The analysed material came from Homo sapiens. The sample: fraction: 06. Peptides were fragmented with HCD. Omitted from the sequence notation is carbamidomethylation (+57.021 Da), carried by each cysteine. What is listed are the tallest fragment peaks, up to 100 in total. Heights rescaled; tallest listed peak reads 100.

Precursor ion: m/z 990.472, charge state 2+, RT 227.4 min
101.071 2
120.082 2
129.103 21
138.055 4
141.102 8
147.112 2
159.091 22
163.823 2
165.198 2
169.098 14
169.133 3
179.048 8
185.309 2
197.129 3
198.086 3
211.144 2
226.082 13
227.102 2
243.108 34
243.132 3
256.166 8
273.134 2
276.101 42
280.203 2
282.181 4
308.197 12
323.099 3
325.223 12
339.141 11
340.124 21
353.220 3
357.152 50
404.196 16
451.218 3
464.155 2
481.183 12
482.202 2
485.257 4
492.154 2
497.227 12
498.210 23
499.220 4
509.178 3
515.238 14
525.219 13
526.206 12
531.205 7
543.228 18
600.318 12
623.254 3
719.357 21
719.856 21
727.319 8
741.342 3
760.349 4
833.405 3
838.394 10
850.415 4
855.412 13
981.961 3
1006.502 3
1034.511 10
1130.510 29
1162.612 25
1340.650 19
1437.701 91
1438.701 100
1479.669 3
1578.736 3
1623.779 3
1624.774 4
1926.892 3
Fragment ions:
m/z 179.048: y1 +C
m/z 276.101: y2 +P
m/z 404.196: y3 +K
m/z 600.318: y5 +PV
m/z 760.349: y6 +C
m/z 1130.510: y9 +PSW
m/z 1340.650: y11 +PL
m/z 1437.701: y12 +P
m/z 719.357: y12^2
m/z 1623.779: y13 +W
m/z 243.108: b2 +QN
m/z 357.152: b3 +N
m/z 543.228: b4 +W
m/z 850.415: b7 +PPL
m/z 1034.511: b9 +PS
m/z 485.257: y4-H2O
m/z 226.082: b2-NH3
m/z 339.141: b3-H2O
m/z 340.124: b3-NH3
m/z 525.219: b4-H2O
m/z 526.206: b4-NH3
m/z 623.254: b5-NH3
m/z 101.071: a1
m/z 515.238: a4
m/z 981.961: precursor-NH3^2
m/z 169.133: int. PV-CO
m/z 197.129: int. PV
m/z 211.144: int. PL
m/z 308.197: int. PPL
m/z 325.223: int. PVK
m/z 531.205: int. PSWC
m/z 727.319: int. PSWCPV
m/z 741.342: int. PLPSWC
m/z 159.091: Imm-W
m/z 719.856: y12^2 isotope
m/z 1438.701: y12 isotope
m/z 1624.774: y13 isotope
Best candidate: QNNWPPLPSWCPVKPC
Est. probability: 0.99
Not ruled out: -
Modifications: only the fixed ones
Formula: C90H130N24O23S2
Explained intensity: 76%
Backbone bonds with an ion: 11 of 15
From protein: Secretory carrier-associated membrane protein 2 (SCAMP2, O15127)
Protein's organism: Homo sapiens
Precursor neutral mass: 1978.929 Da